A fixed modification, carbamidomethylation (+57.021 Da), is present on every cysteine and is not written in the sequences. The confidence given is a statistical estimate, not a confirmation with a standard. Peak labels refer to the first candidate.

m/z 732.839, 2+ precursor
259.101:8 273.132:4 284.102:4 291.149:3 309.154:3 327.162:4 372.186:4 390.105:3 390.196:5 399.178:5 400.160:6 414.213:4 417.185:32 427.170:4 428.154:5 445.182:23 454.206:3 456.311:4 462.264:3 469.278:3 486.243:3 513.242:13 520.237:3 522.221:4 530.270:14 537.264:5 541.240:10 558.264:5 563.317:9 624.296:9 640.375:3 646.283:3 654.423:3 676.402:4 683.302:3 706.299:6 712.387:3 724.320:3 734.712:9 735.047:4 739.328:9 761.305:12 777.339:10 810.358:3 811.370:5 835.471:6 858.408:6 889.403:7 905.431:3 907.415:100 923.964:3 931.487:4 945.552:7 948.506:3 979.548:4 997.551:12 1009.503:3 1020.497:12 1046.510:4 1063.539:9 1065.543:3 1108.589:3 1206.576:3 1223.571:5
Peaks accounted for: 259.101 = b3, 372.186 = y3-H2O, 390.196 = y3, 414.213 = internal NWI, 417.185 = a4, 427.170 = b4-H2O, 428.154 = b4-NH3, 445.182 = b4, 454.206 = y8++, 520.237 = y4-NH3, 530.270 = a5, 537.264 = y4, 541.240 = b5-NH3, 558.264 = b5, 624.296 = y5, 646.283 = internal PADSFQ, 724.320 = precursor-NH3++, 739.328 = y6, 810.358 = y7, 889.403 = y8-H2O, 907.415 = y8, 1020.497 = y9, 1206.576 = y10
Assignment: GSNWIPADSFQDK (99%)
Modified residues: none; Elemental formula: C65H93N17O22; Intensity explained: 57%; Cleavages seen: 8 of 12; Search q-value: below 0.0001; Precursor neutral mass: 1463.663 Da

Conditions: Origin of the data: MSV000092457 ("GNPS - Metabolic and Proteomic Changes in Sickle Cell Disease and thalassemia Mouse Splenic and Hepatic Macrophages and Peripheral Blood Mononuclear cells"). Sampled organism(s): Mus musculus. Conditions of this sample: material: spleen macrophages; health: beta-thalassemia; genotype: Hbbth3/+ (heterozygous beta1/beta2 globin deletion). The proteins had been digested by trypsin. Instrument = timsTOF Pro 2.